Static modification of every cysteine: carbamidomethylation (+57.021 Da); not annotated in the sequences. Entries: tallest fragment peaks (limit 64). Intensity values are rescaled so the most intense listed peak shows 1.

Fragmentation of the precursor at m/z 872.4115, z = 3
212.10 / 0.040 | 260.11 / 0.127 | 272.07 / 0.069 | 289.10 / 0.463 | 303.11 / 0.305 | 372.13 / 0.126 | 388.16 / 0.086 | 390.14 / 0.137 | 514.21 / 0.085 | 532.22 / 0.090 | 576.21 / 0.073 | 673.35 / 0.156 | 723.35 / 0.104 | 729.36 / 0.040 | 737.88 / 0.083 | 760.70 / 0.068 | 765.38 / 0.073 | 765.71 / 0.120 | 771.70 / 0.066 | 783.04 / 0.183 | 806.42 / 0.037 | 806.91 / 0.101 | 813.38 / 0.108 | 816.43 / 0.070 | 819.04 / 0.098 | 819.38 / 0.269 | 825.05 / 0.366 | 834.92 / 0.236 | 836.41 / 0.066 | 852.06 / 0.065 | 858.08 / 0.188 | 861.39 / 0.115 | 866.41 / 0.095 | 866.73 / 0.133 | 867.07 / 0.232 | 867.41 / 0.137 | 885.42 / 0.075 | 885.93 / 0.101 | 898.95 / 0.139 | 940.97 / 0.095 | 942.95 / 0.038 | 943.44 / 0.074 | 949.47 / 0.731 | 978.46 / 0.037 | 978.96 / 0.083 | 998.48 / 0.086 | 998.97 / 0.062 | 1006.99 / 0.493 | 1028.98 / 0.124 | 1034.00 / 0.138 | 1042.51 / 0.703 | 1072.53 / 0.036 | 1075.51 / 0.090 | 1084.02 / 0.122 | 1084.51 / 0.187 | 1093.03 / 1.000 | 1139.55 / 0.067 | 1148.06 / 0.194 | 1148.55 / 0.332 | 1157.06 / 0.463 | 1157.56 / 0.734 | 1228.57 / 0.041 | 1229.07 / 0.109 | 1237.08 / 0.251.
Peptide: [+43.0058]-VCQTADTQGHEHQTTRRSFNAK [very strong]
Modifications: carbamylation on the N-terminus
Chemical formula: C105H167N39O38S
Calculated mass: 2614.2055 Da
Intensity explained: 74%
Bond coverage: 11 of 21
Source protein: Zinc finger protein Rlf (RLF, Q13129)
Residues: 1493-1514
Residues the ladder does not order: H12-K22
Explained peaks: y11++ = 673.35, y12++ = 737.88, y13++ = 806.42, y14++ = 834.92, y15++ = 898.95, y16++ = 949.47, y17++ = 1006.99, y18++ = 1042.51, y19++ = 1093.03, y20++ = 1157.06, y20+++ = 771.70, y21++ = 1237.08, y21+++ = 825.05, b2 = 303.11, b4 = 532.22, y12-NH3++ = 729.36, y16-NH3++ = 940.97, y17-NH3++ = 998.48, y18-NH3++ = 1034.00, y19-H2O++ = 1084.02, y19-NH3++ = 1084.51, y20-H2O++ = 1148.06, y20-NH3++ = 1148.55, y21-NH3++ = 1228.57, b4-H2O = 514.21, precursor-H2O+++ = 866.41, precursor-NH3+++ = 866.73, internal CQ = 289.10, internal CQT-H2O = 372.13, internal CQT = 390.14, precursor-NH3+++ isotope = 867.07, y20++ isotope = 1157.56, y21-NH3++ isotope = 1229.07

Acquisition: Sample source (organism): Homo sapiens. Experimental condition: strain: U2OS; treatment: hydroxyurea; time: 24 h; extract: His10-SUMO-2 conjugate purification (denaturing). Proteolytic enzyme: trypsin. MS/MS fragmentation: HCD.